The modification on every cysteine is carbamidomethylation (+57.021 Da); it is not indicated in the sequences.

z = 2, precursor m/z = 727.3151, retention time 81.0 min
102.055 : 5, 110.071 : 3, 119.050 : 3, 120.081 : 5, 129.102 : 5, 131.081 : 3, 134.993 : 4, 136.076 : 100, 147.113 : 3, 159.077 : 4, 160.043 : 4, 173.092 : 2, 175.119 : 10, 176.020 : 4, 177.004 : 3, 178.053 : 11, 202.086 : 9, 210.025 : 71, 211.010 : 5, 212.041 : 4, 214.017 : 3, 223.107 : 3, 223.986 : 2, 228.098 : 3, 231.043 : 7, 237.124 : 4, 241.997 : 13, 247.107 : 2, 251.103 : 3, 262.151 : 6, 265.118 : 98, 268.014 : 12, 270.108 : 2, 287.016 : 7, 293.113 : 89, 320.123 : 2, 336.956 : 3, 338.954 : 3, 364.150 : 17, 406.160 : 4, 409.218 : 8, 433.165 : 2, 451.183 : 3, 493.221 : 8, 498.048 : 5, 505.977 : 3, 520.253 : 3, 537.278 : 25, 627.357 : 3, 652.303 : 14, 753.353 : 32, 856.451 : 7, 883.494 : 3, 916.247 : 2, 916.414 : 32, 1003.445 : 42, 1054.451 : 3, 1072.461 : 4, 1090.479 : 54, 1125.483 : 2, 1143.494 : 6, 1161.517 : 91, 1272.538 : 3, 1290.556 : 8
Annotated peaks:
102.055 → Imm-E
120.081 → Imm-F
131.081 → int(AS-28)
136.076 → Imm-Y
159.077 → int(AS)
175.119 → y_1
223.107 → int(SY-28)
251.103 → int(SY)
262.151 → y_2
265.118 → a_2
293.113 → b_2
364.150 → b_3
409.218 → y_3
451.183 → b_4
493.221 → y_8-18(2+)
520.253 → y_4-17
537.278 → y_4
652.303 → y_5
753.353 → y_6
916.414 → y_7
1003.445 → y_8
1072.461 → y_9-18
1090.479 → y_9
1143.494 → y_10-18
1161.517 → y_10
1272.538 → y_11-18
1290.556 → y_11
Rank 1: YEASSYTDQFSR
Probability: 99%
Monoisotopic mass: 1452.6157 Da | Backbone bonds with an ion: 11 of 11 | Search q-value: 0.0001 | Protein's organism: Mus musculus | Precursor neutral mass: 1452.616 Da | Stretches of unproven order: none

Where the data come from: The sample comes from Mus musculus. Cleaved with trypsin. The instrument in this experiment was Q Exactive Plus.